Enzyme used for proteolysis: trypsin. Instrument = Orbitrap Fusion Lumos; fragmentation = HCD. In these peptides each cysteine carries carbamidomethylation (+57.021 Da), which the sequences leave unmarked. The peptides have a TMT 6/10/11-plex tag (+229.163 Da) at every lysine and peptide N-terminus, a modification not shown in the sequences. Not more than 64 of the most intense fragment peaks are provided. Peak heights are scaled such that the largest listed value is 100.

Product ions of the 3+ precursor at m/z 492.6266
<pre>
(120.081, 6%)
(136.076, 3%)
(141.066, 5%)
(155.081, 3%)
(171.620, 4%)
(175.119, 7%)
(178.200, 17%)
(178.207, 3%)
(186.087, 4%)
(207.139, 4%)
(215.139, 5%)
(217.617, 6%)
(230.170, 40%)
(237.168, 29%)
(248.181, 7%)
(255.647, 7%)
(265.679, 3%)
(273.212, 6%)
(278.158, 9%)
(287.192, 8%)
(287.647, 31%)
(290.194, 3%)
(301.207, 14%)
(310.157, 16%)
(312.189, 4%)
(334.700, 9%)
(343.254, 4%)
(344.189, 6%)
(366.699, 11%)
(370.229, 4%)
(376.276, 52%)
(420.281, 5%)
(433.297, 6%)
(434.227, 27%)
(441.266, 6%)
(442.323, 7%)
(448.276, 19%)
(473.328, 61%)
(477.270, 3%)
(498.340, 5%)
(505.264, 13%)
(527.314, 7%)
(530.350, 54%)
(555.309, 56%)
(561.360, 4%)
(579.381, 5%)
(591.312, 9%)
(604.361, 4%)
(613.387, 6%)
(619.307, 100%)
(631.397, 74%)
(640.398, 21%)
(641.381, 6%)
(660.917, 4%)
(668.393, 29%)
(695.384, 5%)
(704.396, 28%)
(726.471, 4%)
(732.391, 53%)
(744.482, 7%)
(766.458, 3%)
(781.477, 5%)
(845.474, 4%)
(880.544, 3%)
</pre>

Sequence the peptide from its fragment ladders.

Precursor m/z 492.6266 at 3+ works out to 1474.858 Da neutral mass.

y ladder (C-terminus first), start = water + proton (19.018):
y1 376.276: +357.258 = K(+229.16)
y2 473.328: +97.052 = P
y3 530.350: +57.022 = G
y4 631.397: +101.047 = T
y5 744.482: +113.085 = L/I
MH+ exceeds the last y ion by 731.38, corresponding to unidentified residues

Starting from a proton (1.007), the b series reads from the N-terminus:
b1 287.192: +286.185 = G with the terminal +229.16
b2 434.227: +147.035 = M(+15.99)
b3 505.264: +71.037 = A
b4 619.307: +114.043 = N
b5 732.391: +113.084 = L/I
b6 845.474: +113.083 = L/I

The matched peptide is GM(+15.99)ANLLTGPK, calculated mass 1474.858 Da. The masses do not tell L from I, so that choice is not read from the ladders.

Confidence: 0.99
Peaks accounted for:
b4: 619.307
y4: 631.397
y2: 473.328
b4-CH4SO: 555.309
y3: 530.350
b5: 732.391
y1: 376.276
cleaved tag: 230.170
b5-CH4SO: 668.393
y2^2: 237.168
a5: 704.396
b2: 434.227
b3: 505.264
a4: 591.312
b1: 287.192
y5: 744.482
b3-CH4SO: 441.266
y4-H2O: 613.387
y6-H2O^2: 420.281
b6-CH4SO: 781.477
internal-LT: 215.139
y5-H2O: 726.471
b2-CH4SO: 370.229
internal-AN: 186.087
b6: 845.474
y3^2: 265.679
a3: 477.270
internal-GP: 155.081